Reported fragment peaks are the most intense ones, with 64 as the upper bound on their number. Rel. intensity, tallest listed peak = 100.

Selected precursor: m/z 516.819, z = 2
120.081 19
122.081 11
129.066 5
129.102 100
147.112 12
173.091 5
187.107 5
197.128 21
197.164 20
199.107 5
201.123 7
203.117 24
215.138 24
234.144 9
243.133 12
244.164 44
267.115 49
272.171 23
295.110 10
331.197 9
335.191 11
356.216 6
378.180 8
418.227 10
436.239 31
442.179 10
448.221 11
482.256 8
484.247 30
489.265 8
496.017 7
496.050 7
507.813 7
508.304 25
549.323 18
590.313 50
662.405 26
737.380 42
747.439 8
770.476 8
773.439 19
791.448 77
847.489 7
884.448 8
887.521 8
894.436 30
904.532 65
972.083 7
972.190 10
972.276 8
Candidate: KLELLTTSK [almost certain, 99%]
Modifications: none; Chemical formula: C46H85N11O15; Monoisotopic mass: 1031.6227 Da; Bonds covered: 8 of 8; Protein's organism: Spironucleus salmonicida; Order not shown by the fragments: none
Marked peaks:
y1-H2O: 129.102
y1: 147.112
y2: 234.144
y3: 335.191
LEL internal: 356.216
y4-H2O: 418.227
y4: 436.239
precursor-H2O(2+): 507.813
precursor-NH3(2+): 508.304
y5: 549.323
y6: 662.405
y7-H2O: 773.439
y7: 791.448
y8: 904.532

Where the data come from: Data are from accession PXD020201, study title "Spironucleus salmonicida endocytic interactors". The sample was obtained from Spironucleus salmonicida. Experimental condition: extract: native anti-HA co-immunoprecipitation eluate. Proteolysis: trypsin. Instrument: Orbitrap Fusion Lumos.